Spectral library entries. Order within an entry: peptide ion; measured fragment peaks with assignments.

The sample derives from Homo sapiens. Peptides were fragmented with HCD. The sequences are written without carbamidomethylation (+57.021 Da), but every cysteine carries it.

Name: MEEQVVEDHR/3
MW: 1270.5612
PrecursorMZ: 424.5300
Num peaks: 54
120.083 10
129.104 16
132.727 7
147.078 7
161.434 8
175.122 26 y1
194.119 10
199.183 8
208.015 19
209.082 10
209.118 12
230.080 100
233.099 43 a2
239.092 19
240.099 13
253.145 15
261.093 42 b2
281.124 8
284.013 10
303.180 16
312.183 77 y2
327.206 95 QVV internal
328.667 18
344.098 17
344.233 24
366.980 13
369.143 12
400.396 20
400.446 30
408.533 11
408.867 21
416.268 65
418.861 13 precursor-NH3^3
427.211 17 y3
433.220 15 y7-NH3^2
457.247 23
487.307 70
497.250 15 y8-H2O^2
502.290 13
506.257 20 y8^2
512.097 11
518.196 14 b4
556.254 61 y4
561.763 21 y9-H2O^2
562.281 15
570.779 25 y9^2
586.751 26
617.270 22 b5
618.351 53
655.322 22 y5
740.761 13
831.433 14
954.541 15
1093.268 14
Match confidence: secure, 99%

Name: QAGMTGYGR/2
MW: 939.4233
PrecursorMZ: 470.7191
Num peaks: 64
110.071 12
113.071 7
115.087 9
120.081 15
129.102 27
130.086 13
136.076 13 immonium Y
147.113 18
154.098 40
155.082 23
157.133 17
158.093 8 y1-NH3
161.074 5
172.108 19 a2
175.119 28 y1
182.092 21 b2-H2O
183.077 15 b2-NH3
185.128 8
197.129 16
200.103 18 b2
203.121 5
215.114 10 y2-NH3
215.139 6
226.155 8
232.140 12 y2
239.113 12 b3-H2O
240.098 8 b3-NH3
244.166 22
251.151 6
258.145 11
275.171 6
288.203 14
288.632 12
295.140 28
305.172 8
339.141 5
362.166 6 y7-H2O^2
370.154 6 b4-H2O
378.176 8 y3-NH3
395.204 13 y3
425.250 10
435.198 7 y4-NH3
452.225 67 y4
452.709 5
461.713 55 precursor-H2O^2
468.184 6
479.203 17
511.225 7
516.313 9
528.222 7 b6-H2O
535.261 6 y5-H2O
536.244 7 y5-NH3
539.222 11
553.273 100 y5
563.257 5
581.268 10
626.322 7
652.307 8
684.314 18 y6
698.352 7
741.335 97 y7
755.369 10
812.371 30 y8
826.406 17
Match confidence: secure, 99%

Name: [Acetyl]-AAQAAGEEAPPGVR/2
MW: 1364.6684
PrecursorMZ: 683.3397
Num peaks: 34
111.019 3
130.590 1
149.044 2
152.624 2
175.119 5 y1
185.092 21 b2
187.072 2 GE internal
200.103 50 AQ internal
202.118 5
221.084 3
225.043 3
228.662 2
239.094 2
245.103 2
271.140 11 AQA internal
313.150 56 b3
317.661 2
345.243 2
355.068 4
359.028 14
367.163 3 b4-NH3
384.187 78 b4
428.262 4 y4
429.090 6
455.226 20 b5
507.302 9
508.290 5 y5-NH3
512.243 8 b6
525.314 100 y5
596.353 27 y6
725.393 18 y7
911.461 22 y9
982.496 25 y10
1053.537 5 y11
Match confidence: secure, 99%

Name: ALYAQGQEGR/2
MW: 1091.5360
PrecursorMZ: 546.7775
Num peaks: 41
185.115 3
185.128 30 b2
187.108 3
197.039 3
207.113 18 YA-CO internal
231.233 3
232.119 3
232.140 21 y2
235.108 8 YA internal
240.098 5
276.157 5
289.484 4
303.169 4
328.658 7 y6-H2O^2
337.665 5 y6^2
348.191 29 b3
361.183 7 y3
417.185 5
417.691 8
419.229 6 b4
424.710 5
454.714 5 y8^2
481.700 4
489.245 7 y4
539.734 5
597.247 14
657.299 19 y6-NH3
661.771 6
674.321 78 y6
706.314 4
710.319 4
727.292 17
728.314 4
737.326 6
745.358 100 y7
747.950 4
762.802 6
833.378 13
834.375 27
908.422 98 y8
910.074 4
Match confidence: secure, 99%

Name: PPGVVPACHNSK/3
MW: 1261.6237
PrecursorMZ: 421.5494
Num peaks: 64
110.072 35 immonium H
112.088 4
115.087 5
120.081 5
126.056 12
127.087 100
129.103 53 y1-H2O
129.112 3
130.087 14 y1-NH3
133.044 18 immonium C(cam)
136.076 18
141.102 4
147.113 19 y1
155.082 82
155.094 3
157.098 6
158.092 4
169.097 4
175.120 24
183.113 5
184.109 3
195.114 4 b2
201.124 10
209.092 14
226.119 15
226.155 12
229.118 5
234.146 5 y2
237.124 5
244.165 5
252.111 6
252.133 6 b3
254.150 59 PGV internal
267.117 11
286.152 10
298.099 4
323.207 13 a4
325.224 23
348.189 6 y3
351.205 42 b4
353.219 17 PGVV internal
383.204 26
445.288 12
450.273 61 b5
485.247 23 y4
523.301 14
546.291 4
580.229 5 PACHN internal
601.337 29
615.284 15
618.369 4 b7
645.279 25 y5
666.321 4
686.367 10
712.300 4
712.425 3
716.315 15 y6
730.308 14
784.425 5
796.348 4 y7-NH3
809.439 5
813.368 61 y7
912.441 11 y8
1068.526 5 y10
Match confidence: secure, 99%

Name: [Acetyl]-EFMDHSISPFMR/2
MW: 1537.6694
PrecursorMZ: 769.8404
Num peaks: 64
110.071 32 immonium H
120.081 57 immonium F
158.092 3 y1-NH3
172.060 4 b1
173.128 9
175.119 18 y1
203.117 3
225.098 13 HS internal
227.102 4
245.127 3 PF internal
251.121 6 FM-CO internal
253.093 8 DH internal
279.115 4 FM internal
289.132 4 y2-NH3
306.158 5 y2
319.129 39 b2
356.142 4
384.131 3 MDH internal
394.143 22 FMD internal
478.742 19 y8-H2O^2
487.746 36 y8^2
503.206 3
527.742 5
533.254 8 y4-NH3
536.251 6 y9-H2O^2
545.258 9 y9^2
550.280 34 y4
587.951 4
588.283 4
601.776 6 y10-H2O^2
610.779 9 y10^2
619.313 4
620.292 4
637.311 68 y5
671.288 4
674.256 8 a5
675.317 8
675.801 7 y11-NH3^2
684.316 28 y11^2
702.253 20 b5
748.362 3
750.395 43 y6
752.340 4
760.835 29 precursor-H2O^2
789.285 22 b6
819.414 4 y7-H2O
837.427 100 y7
847.419 4
881.917 4
884.360 11 b7-H2O
902.374 6 b7
956.483 4 y8-H2O
957.469 4
971.387 9 b8-H2O
974.486 45 y8
989.406 8 b8
990.393 4
1071.502 4 y9-H2O
1072.498 4 y9-H2O 13C
1089.513 41 y9
1220.552 12 y10
1221.570 6
1233.539 4
1367.620 4 y11
Match confidence: secure, 99%